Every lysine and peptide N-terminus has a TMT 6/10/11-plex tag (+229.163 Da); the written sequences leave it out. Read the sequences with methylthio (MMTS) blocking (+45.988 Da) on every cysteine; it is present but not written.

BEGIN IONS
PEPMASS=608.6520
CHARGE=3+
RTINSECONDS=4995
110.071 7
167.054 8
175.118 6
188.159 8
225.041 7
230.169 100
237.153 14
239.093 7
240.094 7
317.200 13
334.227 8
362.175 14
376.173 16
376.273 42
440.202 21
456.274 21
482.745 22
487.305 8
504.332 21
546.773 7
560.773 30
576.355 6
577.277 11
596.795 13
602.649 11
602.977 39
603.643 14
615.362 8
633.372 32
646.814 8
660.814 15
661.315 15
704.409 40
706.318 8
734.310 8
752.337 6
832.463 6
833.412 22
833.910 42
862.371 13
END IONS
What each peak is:
230.17 whole tag
237.15 b2++
317.20 b1
376.17 b4++
376.27 y1
440.20 b5++
456.27 b2-NH3
487.31 y2-NH3
504.33 y2
560.77 b7++
602.65 p-H2O+++
602.98 p-NH3+++
615.36 y3-H2O
633.37 y3
660.81 b9++
661.32 b9++ iso1
704.41 y4
734.31 b4-NH3
832.46 y5
862.37 b5-NH3
Interpretation: SRCEQLQAEQK - secure, 99%
Modifications: only the fixed ones | Error: -5.1 ppm | Intensity explained: 67% | Bonds covered: 9 of 10 | Source protein: Tax1-binding protein 1 homolog (Tax1bp1, Q66HA4) | Residues: 194-204 | Protein's organism: Rattus norvegicus | Observed mass: 1822.934 Da

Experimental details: Species listed for the study: Mus musculus and Rattus norvegicus. Enzymatic digestion was performed using trypsin. Instrument of acquisition: Q Exactive HF.